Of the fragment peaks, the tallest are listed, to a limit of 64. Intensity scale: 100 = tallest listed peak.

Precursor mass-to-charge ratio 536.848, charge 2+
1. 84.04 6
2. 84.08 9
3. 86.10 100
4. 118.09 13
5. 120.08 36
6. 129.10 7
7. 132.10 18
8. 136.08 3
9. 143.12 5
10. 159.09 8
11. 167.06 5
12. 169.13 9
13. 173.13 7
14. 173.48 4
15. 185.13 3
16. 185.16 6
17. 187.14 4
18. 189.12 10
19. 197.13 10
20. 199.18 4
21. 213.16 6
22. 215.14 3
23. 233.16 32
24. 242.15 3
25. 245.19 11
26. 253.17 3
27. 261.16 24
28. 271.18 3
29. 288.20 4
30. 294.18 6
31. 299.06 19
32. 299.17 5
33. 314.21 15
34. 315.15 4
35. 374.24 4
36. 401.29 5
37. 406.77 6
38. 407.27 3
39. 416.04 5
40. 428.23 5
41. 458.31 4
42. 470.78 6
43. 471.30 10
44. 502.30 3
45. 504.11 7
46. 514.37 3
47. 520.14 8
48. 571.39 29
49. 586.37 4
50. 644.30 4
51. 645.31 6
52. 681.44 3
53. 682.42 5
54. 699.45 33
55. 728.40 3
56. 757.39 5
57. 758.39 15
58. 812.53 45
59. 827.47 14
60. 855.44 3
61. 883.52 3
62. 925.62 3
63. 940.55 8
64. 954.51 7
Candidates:
  FLLQGLLRL (0.50)
  FLLQGILRL (0.50)
Neutral mass: 1071.681 Da
Peak annotations (best match): 132.10 [y1], 288.20 [y2], 401.29 [y3], 514.37 [y4], 571.39 [y5], 699.45 [y6], 812.53 [y7], 406.77 [y7 2+], 925.62 [y8], 261.16 [b2], 374.24 [b3], 502.30 [b4], 471.30 [b8 2+], 271.18 [y2-NH3], 682.42 [y6-NH3], 233.16 [a2], 242.15 [LQ internal], 299.17 [LQG internal], 84.04 [Imm-Q-NH3], 86.10 [Imm-L/I], 120.08 [Imm-F]

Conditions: Source organism: Homo sapiens. Recorded for this sample: run type: fraction series; strain: SK-N-MC expressing HLA-A*02:01; material: cells; health: Ewing sarcoma; treatment: interferon gamma; dose: 100 IU/mL; time: 24 h; extract: HLA class I peptides (bb7.2 immunoprecipitation); fraction: 8. The samples were not digested with a protease. For these measurements the instrument was Orbitrap Fusion and fragmentation was done by HCD.